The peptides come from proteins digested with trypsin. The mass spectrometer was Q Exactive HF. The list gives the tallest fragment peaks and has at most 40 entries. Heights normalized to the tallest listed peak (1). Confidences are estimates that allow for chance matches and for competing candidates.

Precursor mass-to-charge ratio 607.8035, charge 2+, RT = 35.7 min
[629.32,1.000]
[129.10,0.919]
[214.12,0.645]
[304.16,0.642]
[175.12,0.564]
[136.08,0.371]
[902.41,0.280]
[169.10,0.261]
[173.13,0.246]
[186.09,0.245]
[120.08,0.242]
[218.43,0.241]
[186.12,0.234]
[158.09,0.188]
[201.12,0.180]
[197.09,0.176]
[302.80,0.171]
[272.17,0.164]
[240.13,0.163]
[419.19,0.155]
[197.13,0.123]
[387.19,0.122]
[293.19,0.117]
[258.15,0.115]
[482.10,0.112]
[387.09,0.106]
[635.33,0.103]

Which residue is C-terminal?
R (arginine).

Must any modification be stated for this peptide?
No reportable modification.

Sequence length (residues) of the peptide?
It has 11 residues.

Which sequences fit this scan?
#1 VNVTGDPIDER: confident, 99%

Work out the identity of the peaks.
y1-NH3: 158.09
internal VT-CO: 173.13
y1: 175.12
a2: 186.12
b2-NH3: 197.09
internal VT: 201.12
b2: 214.12
y2: 304.16
y3: 419.19
y5: 629.32
y8: 902.41

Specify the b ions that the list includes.
b2.

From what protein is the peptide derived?
ATP synthase subunit beta (IFM53868_02945, A0ABQ1AFI6, Aspergillus udagawae), residues 134 to 144; it is shared, with other genes numbering 4.

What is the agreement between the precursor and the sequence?
Against the calculated m/z of 607.8042, the error is -1.2 ppm.